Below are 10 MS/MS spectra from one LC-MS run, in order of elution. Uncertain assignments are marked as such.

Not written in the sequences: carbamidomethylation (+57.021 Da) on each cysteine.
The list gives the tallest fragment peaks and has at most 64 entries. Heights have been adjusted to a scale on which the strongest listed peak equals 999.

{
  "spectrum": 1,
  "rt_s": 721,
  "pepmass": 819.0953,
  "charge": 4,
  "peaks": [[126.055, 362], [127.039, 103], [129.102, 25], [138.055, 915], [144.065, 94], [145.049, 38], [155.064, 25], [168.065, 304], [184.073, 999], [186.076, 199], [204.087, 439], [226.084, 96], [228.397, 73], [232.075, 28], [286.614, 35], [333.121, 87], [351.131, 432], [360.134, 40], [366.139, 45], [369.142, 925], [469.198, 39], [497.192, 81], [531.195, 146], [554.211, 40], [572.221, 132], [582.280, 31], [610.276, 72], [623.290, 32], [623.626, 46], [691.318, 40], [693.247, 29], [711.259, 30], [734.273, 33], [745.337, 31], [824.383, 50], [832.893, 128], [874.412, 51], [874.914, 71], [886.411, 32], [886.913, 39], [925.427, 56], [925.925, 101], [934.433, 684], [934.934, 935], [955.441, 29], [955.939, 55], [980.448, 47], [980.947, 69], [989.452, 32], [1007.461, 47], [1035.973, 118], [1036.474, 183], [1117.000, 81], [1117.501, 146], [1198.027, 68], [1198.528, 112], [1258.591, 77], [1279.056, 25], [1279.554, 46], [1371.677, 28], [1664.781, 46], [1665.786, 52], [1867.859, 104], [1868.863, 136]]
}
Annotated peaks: 129.102: y1-H2O | 138.055: oxonium HexNAc fragment | 144.065: oxonium HexNAc fragment | 168.065: oxonium HexNAc-2H2O | 186.076: oxonium HexNAc-H2O | 204.087: oxonium HexNAc | 232.075: b2 | 360.134: b3 | 366.139: oxonium HexHexNAc | 469.198: a4 | 497.192: b4 | 582.280: a5 | 610.276: b5 | 623.290: Y1^3 | 623.626: Y1^3 M+1 | 832.893: Y0^2 | 934.433: Y1^2 | 934.934: Y1^2 M+1 | 1007.461: Y1+Fuc^2 | 1035.973: Y2^2 | 1036.474: Y2^2 M+1 | 1117.000: Y3^2 | 1117.501: Y3^2 M+1 | 1198.027: Y4^2 | 1198.528: Y4^2 M+1 | 1279.056: Y5^2 | 1279.554: Y5^2 M+1 | 1664.781: Y0 | 1665.786: Y0 M+1 | 1867.859: Y1 | 1868.863: Y1 M+1
Candidate sequences:
* CAQHISFSSRN(+1606.59)ETK picked at isotope +2 90%
Molecular formula: C130H211N27O68S; Bond coverage: 4 of 13; Observed mass: 3272.352 Da (M+2 peak)

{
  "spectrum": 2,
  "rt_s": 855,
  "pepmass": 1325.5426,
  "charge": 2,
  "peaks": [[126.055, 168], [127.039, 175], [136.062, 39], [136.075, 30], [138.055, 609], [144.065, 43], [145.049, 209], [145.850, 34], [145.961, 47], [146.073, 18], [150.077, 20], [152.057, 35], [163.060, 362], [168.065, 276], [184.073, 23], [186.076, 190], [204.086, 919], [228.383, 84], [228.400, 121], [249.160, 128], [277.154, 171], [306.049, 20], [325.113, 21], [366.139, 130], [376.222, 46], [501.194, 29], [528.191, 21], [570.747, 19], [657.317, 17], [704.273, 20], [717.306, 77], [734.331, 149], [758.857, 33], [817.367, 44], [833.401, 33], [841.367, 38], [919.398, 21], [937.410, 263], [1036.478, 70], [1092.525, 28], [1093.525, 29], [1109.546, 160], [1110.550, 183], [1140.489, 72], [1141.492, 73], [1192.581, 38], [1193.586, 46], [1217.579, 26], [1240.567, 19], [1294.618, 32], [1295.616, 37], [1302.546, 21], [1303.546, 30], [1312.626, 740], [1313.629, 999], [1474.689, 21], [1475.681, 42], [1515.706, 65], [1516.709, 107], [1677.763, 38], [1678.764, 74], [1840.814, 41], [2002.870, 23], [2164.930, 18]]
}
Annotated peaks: 136.075: imm. Y | 138.055: oxonium HexNAc fragment | 144.065: oxonium HexNAc fragment | 168.065: oxonium HexNAc-2H2O | 186.076: oxonium HexNAc-H2O | 204.086: oxonium HexNAc | 249.160: a2 | 277.154: b2 | 366.139: oxonium HexHexNAc | 376.222: b3 | 501.194: int PSSND | 528.191: oxonium Hex2HexNAc | 717.306: y7-NH3 | 734.331: y7 | 833.401: y8 | 1109.546: Y0 | 1110.550: Y0 M+1 | 1312.626: Y1 | 1313.629: Y1 M+1 | 1515.706: Y2 | 1516.709: Y2 M+1 | 1677.763: Y3 | 1678.764: Y3 M+1
Candidate sequences:
* YIVPSSN(+1540.53)DSK 90%
Molecular formula: C106H172N14O63; Error: +0.8 ppm; Bond coverage: 2 of 9; Observed mass: 2649.071 Da

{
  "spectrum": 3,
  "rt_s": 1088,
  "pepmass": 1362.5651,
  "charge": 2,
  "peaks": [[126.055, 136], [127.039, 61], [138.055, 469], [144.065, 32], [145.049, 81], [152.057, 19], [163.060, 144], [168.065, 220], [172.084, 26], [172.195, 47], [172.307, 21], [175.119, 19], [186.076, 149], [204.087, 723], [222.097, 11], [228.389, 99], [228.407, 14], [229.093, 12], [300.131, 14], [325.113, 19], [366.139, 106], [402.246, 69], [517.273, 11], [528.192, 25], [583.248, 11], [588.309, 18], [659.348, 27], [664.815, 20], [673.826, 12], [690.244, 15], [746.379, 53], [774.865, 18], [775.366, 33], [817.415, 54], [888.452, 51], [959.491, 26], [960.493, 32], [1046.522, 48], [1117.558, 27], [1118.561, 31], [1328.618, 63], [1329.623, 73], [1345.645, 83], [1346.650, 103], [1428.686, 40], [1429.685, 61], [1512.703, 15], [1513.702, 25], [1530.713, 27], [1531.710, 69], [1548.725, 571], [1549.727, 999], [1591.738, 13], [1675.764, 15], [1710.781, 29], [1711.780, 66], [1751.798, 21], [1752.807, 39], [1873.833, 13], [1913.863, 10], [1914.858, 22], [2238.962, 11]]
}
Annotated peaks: 138.055: oxonium HexNAc fragment | 144.065: oxonium HexNAc fragment | 168.065: oxonium HexNAc-2H2O | 175.119: y1 | 186.076: oxonium HexNAc-H2O | 204.087: oxonium HexNAc | 229.093: b2 | 300.131: b3 | 366.139: oxonium HexHexNAc | 402.246: y3 | 517.273: y4 | 528.192: oxonium Hex2HexNAc | 583.248: b7-NH3 | 588.309: y5 | 659.348: y6 | 746.379: y7 | 774.865: Y1^2 | 817.415: y8 | 888.452: y9 | 959.491: y10 | 1046.522: y11 | 1117.558: y12 | 1118.561: y12 M+1 | 1345.645: Y0 | 1346.650: Y0 M+1 | 1548.725: Y1 | 1549.727: Y1 M+1 | 1751.798: Y2 | 1752.807: Y2 M+1 | 1913.863: Y3 | 1914.858: Y3 M+1
Candidate sequences:
* NN(+1378.48)ASAAASAADNLR 90%
Molecular formula: C104H174N22O62; Error: +0.6 ppm; Bond coverage: 11 of 13; Observed mass: 2723.116 Da

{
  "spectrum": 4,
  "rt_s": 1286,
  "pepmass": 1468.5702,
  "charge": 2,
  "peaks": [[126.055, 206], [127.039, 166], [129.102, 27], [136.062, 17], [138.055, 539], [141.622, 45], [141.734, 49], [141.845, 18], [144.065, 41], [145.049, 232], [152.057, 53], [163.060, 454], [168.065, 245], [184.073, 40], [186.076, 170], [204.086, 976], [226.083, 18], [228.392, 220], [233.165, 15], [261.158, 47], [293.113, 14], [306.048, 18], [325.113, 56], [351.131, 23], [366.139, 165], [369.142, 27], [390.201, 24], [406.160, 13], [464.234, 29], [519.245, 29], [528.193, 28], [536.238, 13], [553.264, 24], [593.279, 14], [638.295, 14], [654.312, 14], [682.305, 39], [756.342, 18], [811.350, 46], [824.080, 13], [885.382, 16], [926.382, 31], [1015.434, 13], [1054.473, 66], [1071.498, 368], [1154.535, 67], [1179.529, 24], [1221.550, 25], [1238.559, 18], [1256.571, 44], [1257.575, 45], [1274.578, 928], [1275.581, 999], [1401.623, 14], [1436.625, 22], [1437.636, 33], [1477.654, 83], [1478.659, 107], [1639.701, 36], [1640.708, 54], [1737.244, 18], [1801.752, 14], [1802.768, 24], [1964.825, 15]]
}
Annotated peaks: 129.102: y1-H2O | 138.055: oxonium HexNAc fragment | 144.065: oxonium HexNAc fragment | 168.065: oxonium HexNAc-2H2O | 186.076: oxonium HexNAc-H2O | 204.086: oxonium HexNAc | 233.165: a2 | 261.158: b2 | 293.113: int EY | 366.139: oxonium HexHexNAc | 390.201: b3 | 406.160: int FEE | 519.245: b4 | 528.193: oxonium Hex2HexNAc | 536.238: y4-NH3 | 553.264: y4 | 654.312: a5 | 682.305: b5 | 811.350: b6 | 1071.498: Y0 | 1274.578: Y1 | 1275.581: Y1 M+1 | 1477.654: Y2 | 1478.659: Y2 M+1 | 1639.701: Y3 | 1640.708: Y3 M+1 | 1801.752: Y4 | 1802.768: Y4 M+1
Candidate sequences:
* LFEEYEN(+1864.63)K 90%
Molecular formula: C119H186N12O72; Error: -0.1 ppm; Bond coverage: 5 of 7; Observed mass: 2935.126 Da

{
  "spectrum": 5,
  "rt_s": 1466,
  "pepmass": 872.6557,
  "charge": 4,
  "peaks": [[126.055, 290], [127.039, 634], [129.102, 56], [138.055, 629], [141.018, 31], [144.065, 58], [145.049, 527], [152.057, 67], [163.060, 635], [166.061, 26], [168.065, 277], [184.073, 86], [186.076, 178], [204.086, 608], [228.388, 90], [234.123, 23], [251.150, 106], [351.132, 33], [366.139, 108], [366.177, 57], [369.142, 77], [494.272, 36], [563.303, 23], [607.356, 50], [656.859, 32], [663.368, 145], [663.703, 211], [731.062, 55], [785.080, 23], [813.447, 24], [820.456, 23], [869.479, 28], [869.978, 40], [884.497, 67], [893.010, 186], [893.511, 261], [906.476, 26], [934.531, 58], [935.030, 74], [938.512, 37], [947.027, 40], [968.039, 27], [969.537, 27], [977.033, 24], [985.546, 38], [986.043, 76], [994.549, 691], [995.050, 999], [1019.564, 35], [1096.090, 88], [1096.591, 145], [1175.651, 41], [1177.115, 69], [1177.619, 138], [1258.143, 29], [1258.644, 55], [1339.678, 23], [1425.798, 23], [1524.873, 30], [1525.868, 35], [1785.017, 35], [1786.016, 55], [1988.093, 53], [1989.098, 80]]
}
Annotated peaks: 129.102: y1-H2O | 138.055: oxonium HexNAc fragment | 144.065: oxonium HexNAc fragment | 168.065: oxonium HexNAc-2H2O | 186.076: oxonium HexNAc-H2O | 204.086: oxonium HexNAc | 251.150: b2 | 366.139: oxonium HexHexNAc | 366.177: b3 | 494.272: b4 | 607.356: b5 | 656.859: b12^2 | 663.368: Y1^3 | 663.703: Y1^3 M+1 | 731.062: Y2^3 | 785.080: Y3^3 | 893.010: Y0^2 | 893.511: Y0^2 M+1 | 906.476: b8 | 994.549: Y1^2 | 995.050: Y1^2 M+1 | 1019.564: b9 | 1096.090: Y2^2 | 1096.591: Y2^2 M+1 | 1175.651: b11 | 1177.115: Y3^2 | 1177.619: Y3^2 M+1 | 1258.143: Y4^2 | 1258.644: Y4^2 M+1 | 1425.798: b13 | 1524.873: b14 | 1525.868: b14 M+1 | 1785.017: Y0 | 1786.016: Y0 M+1 | 1988.093: Y1 | 1989.098: Y1 M+1
Candidate sequences:
* LHDKINGQIGVHIVN(+1702.58)K 90%
Molecular formula: C143H239N27O72; Error: +1.9 ppm; Bond coverage: 10 of 15; Observed mass: 3486.594 Da

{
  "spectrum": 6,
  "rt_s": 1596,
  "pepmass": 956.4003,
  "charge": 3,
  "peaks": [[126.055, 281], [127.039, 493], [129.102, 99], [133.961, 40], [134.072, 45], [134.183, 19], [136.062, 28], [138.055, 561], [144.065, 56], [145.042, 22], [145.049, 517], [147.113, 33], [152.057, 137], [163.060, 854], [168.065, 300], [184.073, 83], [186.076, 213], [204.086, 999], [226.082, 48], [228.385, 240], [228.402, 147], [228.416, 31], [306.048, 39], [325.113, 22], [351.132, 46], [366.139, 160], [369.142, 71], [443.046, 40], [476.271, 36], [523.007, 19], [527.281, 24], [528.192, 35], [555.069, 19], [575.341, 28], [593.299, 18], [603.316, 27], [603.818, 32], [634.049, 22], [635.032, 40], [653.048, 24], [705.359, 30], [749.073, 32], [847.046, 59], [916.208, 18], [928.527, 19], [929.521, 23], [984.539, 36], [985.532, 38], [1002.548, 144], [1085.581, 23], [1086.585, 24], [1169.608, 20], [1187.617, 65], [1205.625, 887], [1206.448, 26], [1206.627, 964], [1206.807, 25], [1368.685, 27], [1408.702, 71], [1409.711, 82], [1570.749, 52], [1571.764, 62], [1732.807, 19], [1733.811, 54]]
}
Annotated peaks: 129.102: y1-H2O | 138.055: oxonium HexNAc fragment | 144.065: oxonium HexNAc fragment | 147.113: y1 | 168.065: oxonium HexNAc-2H2O | 186.076: oxonium HexNAc-H2O | 204.086: oxonium HexNAc | 366.139: oxonium HexHexNAc | 476.271: y4 | 527.281: b5 | 528.192: oxonium Hex2HexNAc | 575.341: y5 | 603.316: Y1^2 | 603.818: Y1^2 M+1 | 1002.548: Y0 | 1205.625: Y1 | 1206.627: Y1 M+1 | 1408.702: Y2 | 1409.711: Y2 M+1 | 1570.749: Y3 | 1571.764: Y3 M+1 | 1732.807: Y4
Candidate sequences:
* EALN(+1864.63)VTLDK 90%
Molecular formula: C113H191N13O71; Error: +1.9 ppm; Bond coverage: 3 of 8; Observed mass: 2866.179 Da

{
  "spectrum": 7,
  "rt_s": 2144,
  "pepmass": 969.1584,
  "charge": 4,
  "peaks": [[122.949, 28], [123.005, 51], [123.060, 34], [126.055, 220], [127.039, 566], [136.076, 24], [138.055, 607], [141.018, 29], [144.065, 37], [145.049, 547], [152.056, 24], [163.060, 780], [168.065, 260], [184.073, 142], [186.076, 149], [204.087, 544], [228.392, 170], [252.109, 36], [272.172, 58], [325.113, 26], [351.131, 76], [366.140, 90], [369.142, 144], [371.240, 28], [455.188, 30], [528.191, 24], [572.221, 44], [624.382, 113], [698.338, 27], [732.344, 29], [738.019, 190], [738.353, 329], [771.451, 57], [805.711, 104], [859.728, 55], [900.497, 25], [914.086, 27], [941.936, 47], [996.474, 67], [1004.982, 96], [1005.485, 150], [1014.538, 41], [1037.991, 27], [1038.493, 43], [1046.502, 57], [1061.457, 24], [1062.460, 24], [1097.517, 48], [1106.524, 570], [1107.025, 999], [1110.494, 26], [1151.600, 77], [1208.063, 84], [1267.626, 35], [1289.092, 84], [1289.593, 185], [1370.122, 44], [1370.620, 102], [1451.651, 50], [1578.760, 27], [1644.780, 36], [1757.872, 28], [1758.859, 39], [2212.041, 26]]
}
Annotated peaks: 136.076: imm. Y | 138.055: oxonium HexNAc fragment | 144.065: oxonium HexNAc fragment | 168.065: oxonium HexNAc-2H2O | 186.076: oxonium HexNAc-H2O | 204.087: oxonium HexNAc | 252.109: b2 | 272.172: y2 | 366.140: oxonium HexHexNAc | 371.240: y3 | 528.191: oxonium Hex2HexNAc | 624.382: y6 | 738.019: Y1^3 | 738.353: Y1^3 M+1 | 771.451: y7 | 805.711: Y2^3 | 859.728: Y3^3 | 900.497: y8 | 1004.982: Y0^2 | 1005.485: Y0^2 M+1 | 1014.538: y9 | 1106.524: Y1^2 | 1107.025: Y1^2 M+1 | 1151.600: y10 | 1208.063: Y2^2 | 1289.092: Y3^2 | 1289.593: Y3^2 M+1 | 1370.122: Y4^2 | 1370.620: Y4^2 M+1 | 1644.780: y14 | 1757.872: y15 | 2212.041: Y1
Candidate sequences:
* HN(+1864.63)LSQYDHNEFPGVVPR 90%
Molecular formula: C159H245N29O82; Error: +3.9 ppm; Bond coverage: 9 of 16; Observed mass: 3872.604 Da

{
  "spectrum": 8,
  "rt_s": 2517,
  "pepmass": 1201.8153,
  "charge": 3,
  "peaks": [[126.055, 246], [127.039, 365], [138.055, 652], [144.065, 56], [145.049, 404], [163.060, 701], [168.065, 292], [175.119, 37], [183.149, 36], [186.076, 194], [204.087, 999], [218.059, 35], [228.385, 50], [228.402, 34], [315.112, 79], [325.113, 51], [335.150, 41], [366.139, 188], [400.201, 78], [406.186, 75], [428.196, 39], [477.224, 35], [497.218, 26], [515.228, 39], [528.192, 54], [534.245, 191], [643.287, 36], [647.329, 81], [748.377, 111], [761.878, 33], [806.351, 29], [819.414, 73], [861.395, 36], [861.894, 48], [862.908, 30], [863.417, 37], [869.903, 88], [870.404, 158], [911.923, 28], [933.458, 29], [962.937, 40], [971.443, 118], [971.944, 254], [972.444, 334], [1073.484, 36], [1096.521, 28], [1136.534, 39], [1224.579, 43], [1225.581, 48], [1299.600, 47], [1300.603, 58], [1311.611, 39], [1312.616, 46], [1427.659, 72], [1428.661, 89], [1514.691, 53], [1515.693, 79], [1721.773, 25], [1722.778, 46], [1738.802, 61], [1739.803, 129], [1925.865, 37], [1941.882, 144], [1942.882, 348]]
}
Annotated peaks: 138.055: oxonium HexNAc fragment | 144.065: oxonium HexNAc fragment | 168.065: oxonium HexNAc-2H2O | 175.119: y1 | 186.076: oxonium HexNAc-H2O | 204.087: oxonium HexNAc | 218.059: b2 | 315.112: b3 | 335.150: y2 | 366.139: oxonium HexHexNAc | 400.201: a4 | 406.186: y3 | 428.196: b4 | 477.224: y4 | 497.218: b5-H2O | 515.228: b5 | 528.192: oxonium Hex2HexNAc | 534.245: y5 | 643.287: b7 | 647.329: y6 | 748.377: y7 | 806.351: b8 | 819.414: y8 | 869.903: Y0^2 | 870.404: Y0^2 M+1 | 933.458: y9 | 971.443: Y1^2 | 971.944: Y1^2 M+1 | 972.444: Y1^2 M+2 | 1096.521: y10 | 1224.579: y12 | 1225.581: y12 M+1 | 1311.611: y13 | 1312.616: y13 M+1 | 1738.802: Y0 | 1941.882: Y1
Candidate sequences:
* CGPLSGAYN(+1864.63)ATLGAACR 90%
Molecular formula: C141H231N25O79S2; Error: -0.8 ppm; Bond coverage: 14 of 16; Observed mass: 3602.424 Da

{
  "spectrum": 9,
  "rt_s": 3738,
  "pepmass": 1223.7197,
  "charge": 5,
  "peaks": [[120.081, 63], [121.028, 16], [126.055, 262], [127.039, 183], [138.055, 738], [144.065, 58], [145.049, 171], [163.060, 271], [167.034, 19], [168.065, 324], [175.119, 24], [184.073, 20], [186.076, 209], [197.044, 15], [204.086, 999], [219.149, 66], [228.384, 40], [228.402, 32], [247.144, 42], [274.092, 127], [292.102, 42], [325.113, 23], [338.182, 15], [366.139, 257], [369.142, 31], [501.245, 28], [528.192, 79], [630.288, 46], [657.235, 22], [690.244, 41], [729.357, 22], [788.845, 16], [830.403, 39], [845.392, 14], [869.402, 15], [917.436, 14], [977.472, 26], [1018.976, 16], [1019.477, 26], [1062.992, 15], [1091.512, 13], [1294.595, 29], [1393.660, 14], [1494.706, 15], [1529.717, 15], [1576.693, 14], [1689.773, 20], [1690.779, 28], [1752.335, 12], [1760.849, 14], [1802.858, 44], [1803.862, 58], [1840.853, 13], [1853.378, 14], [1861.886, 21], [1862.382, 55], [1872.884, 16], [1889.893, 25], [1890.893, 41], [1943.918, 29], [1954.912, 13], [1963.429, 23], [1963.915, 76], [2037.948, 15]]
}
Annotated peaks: 120.081: imm. F | 138.055: oxonium HexNAc fragment | 144.065: oxonium HexNAc fragment | 168.065: oxonium HexNAc-2H2O | 175.119: y1 | 186.076: oxonium HexNAc-H2O | 204.086: oxonium HexNAc | 219.149: a2 | 247.144: b2 | 274.092: oxonium NeuAc-H2O | 292.102: oxonium NeuAc | 338.182: y2 | 366.139: oxonium HexHexNAc | 501.245: y3 | 528.192: oxonium Hex2HexNAc | 630.288: y4 | 657.235: oxonium HexHexNAcNeuAc | 729.357: y5 | 788.845: b14^2 | 830.403: y6 | 845.392: b15^2 | 869.402: b8 | 977.472: y7 | 1091.512: y8 | 1576.693: b14 | 1689.773: b15 | 1690.779: b15 M+1 | 1802.858: b16 | 1803.862: b16 M+1 | 1861.886: Y1^2 | 1862.382: Y1^2 M+1 | 1889.893: b17 | 1890.893: b17 M+1 | 1963.429: Y2^2 | 1963.915: Y2^2 M+1
Candidate sequences:
* FVFTDSATPQHSEEIISPNQTVNFTVEYYR, glycosylated (about 2595 Da of glycan, composition uncertain) 90%
Observed mass: 6113.562 Da

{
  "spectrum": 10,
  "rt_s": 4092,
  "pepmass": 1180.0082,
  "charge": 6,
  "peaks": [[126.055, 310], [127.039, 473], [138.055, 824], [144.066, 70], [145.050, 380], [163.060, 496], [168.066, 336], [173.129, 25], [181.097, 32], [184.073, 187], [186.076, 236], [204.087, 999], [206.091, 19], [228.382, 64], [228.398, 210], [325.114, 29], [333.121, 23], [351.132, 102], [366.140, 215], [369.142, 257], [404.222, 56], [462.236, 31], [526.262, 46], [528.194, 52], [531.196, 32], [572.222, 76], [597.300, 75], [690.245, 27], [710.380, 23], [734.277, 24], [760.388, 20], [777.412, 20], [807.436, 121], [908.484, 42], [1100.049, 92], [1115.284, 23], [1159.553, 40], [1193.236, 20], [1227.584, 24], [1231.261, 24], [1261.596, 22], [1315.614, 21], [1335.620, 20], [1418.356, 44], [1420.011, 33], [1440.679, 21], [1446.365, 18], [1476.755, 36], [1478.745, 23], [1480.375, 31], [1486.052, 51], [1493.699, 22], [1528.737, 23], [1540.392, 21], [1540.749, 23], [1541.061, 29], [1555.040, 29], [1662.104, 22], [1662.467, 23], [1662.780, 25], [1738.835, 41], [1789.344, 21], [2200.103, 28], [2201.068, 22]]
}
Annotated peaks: -
Candidate sequences: unidentified
Observed mass: 7074.006 Da

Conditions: Species in the dataset: Spodoptera frugiperda and Trichoplusia ni. Conditions of this sample: strain: Sf9; material: whole cell lysate; medium: IPL-41 medium without additives; time: 4 days; extract: tryptic glycopeptides, IP-HILIC enriched; fraction: IP-HILIC fraction 37. Protein digestion was performed with trypsin. What were the spectra measured on? Orbitrap Exploris 480.